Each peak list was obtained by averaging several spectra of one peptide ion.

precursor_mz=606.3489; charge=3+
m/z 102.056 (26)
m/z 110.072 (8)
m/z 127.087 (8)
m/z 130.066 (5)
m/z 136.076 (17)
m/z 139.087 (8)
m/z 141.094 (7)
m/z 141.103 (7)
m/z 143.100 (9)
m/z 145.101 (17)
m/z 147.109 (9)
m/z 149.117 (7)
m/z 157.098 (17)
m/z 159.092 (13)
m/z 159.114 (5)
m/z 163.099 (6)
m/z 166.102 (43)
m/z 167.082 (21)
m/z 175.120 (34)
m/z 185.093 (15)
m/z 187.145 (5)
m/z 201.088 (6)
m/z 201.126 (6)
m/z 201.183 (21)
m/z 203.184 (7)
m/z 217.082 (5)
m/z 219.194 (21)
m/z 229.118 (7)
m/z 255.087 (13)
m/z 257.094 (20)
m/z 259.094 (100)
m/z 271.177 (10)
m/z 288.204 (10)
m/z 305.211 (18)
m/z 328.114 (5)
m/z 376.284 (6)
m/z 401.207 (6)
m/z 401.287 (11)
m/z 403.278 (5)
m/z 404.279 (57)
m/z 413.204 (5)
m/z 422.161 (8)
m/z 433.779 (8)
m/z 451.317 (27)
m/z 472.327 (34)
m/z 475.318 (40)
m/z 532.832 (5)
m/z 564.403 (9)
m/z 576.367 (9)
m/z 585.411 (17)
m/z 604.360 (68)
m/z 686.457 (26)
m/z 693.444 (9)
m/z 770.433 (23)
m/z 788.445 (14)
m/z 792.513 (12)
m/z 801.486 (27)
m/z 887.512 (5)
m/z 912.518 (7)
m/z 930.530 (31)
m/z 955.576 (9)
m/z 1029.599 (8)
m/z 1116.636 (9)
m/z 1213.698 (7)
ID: [iTRAQ8plex]-VAEPSVEDTIAILR - almost certain, 99%
Elemental formula: C73[13C]7H137N20[15N]O26; Theoretical neutral mass: 1816.0249 Da; Explained intensity: 56%; Protein: Chaperone protein ClpB (clpB, P63284); Location: 338-351; Stretches of unproven order: none
Interpreted peaks: 102.056 immonium E, 157.098 internal PS-CO, 167.082 internal PS-H2O, 175.120 y1, 185.093 internal PS, 201.088 internal AE, 201.126 internal VE-CO, 217.082 internal DT, 229.118 internal VE, 271.177 y2-NH3, 288.204 y2, 305.211 tag ion, 376.284 a1, 401.207 internal DTIA, 401.287 y3, 404.279 b1, 413.204 internal EPSV, 472.327 y4, 475.318 b2, 576.367 a3, 585.411 y5, 604.360 b3, 686.457 y6, 770.433 b5-H2O, 788.445 b5, 801.486 y7, 887.512 b6, 912.518 y8-H2O, 930.530 y8, 1029.599 y9, 1116.636 y10, 1213.698 y11

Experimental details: Sample species: Escherichia coli. Note that fragmentation was by HCD.